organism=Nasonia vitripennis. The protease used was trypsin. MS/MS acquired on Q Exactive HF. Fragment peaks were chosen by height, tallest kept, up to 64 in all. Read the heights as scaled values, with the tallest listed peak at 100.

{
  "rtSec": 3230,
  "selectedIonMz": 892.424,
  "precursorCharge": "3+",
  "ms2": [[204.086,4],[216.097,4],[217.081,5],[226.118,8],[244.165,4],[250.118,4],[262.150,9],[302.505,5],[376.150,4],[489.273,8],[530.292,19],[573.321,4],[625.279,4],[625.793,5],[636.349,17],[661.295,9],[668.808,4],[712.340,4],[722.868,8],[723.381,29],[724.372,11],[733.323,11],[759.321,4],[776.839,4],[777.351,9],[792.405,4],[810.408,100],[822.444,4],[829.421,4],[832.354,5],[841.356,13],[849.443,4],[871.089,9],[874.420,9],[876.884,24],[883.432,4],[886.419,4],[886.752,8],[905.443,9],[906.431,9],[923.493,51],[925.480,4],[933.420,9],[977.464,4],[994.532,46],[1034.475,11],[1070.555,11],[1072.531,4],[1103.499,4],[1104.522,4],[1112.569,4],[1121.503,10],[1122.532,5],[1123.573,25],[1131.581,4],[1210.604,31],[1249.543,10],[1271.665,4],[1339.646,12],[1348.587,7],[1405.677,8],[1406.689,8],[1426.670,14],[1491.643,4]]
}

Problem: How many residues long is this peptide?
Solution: The peptide is 24 residues long.

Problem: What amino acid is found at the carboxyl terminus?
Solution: Arginine, i.e. R.

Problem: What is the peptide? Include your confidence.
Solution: KTKGDPYDESQSESEALSSFNISR
Est. probability: 0.99
Could also be: n/a

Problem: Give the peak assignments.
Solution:
ion	m/z
y2	262.15
y4	489.27
y5	636.35
y6	723.38
y7	810.41
y8	923.49
y9	994.53
y10	1123.57
y11	1210.60
y12	1339.65
y13	1426.67
b5	530.29
b8	905.44
b9	1034.48
b10	1121.50
b11++	625.28
b12++	668.81
b13++	733.32
b14++	776.84
b15++	841.36
b16++	876.88
b17++	933.42
y7-H2O	792.41
b10-H2O	1103.50
b15-H2O++	832.35
precursor-H2O+++	886.42
precursor-NH3+++	886.75
internal SQ	216.10
internal ES	217.08
internal DPY	376.15

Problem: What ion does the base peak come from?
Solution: The annotation at m/z 810.408 is y7, which stands for the last 7 residues (SSFNISR), charge 1+.